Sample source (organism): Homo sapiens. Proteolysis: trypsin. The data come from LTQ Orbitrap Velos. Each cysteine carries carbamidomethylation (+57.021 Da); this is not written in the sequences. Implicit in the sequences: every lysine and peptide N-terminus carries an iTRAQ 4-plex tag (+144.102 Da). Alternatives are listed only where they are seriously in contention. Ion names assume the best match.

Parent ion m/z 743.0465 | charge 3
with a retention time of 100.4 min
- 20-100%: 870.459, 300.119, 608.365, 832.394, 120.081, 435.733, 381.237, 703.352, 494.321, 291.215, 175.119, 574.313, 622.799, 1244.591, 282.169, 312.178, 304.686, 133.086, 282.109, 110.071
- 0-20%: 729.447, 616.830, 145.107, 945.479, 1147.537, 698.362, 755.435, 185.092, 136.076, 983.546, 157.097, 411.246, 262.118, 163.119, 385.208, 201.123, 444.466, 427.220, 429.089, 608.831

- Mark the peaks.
  b6 (870.459), int(PSD) (300.119), b4 (608.365), y6 (832.394), immonium F (120.081), b6^2+ (435.733), b2 (381.237), y5 (703.352), b3 (494.321), y1 (175.119), y4 (574.313), y10^2+ (622.799), y10 (1244.591), b1 (282.169), y2 (312.178), b4^2+ (304.686), int(PSD-H2O) (282.109), immonium H (110.071), y7 (945.479), y9 (1147.537), b5 (755.435), int(PS) (185.092), immonium Y (136.076), b7 (983.546), int(PS-CO) (157.097), y3 (411.246), int(NF) (262.118), b6-NH3^2+ (427.220)

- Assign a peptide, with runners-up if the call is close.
  HVINFDLPSDIEEYVHR (secure, 99%)

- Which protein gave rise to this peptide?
  ATP-dependent RNA helicase DDX3X (DDX3X, O00571), residues 512 to 528 (shared; other genes: 1).

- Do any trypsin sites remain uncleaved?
  Count: 0.

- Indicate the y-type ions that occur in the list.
  y1, y2, y3, y4, y5, y6, y7, y9 and y10.

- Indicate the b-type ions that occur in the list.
  b1, b2, b3, b4, b5, b6 and b7.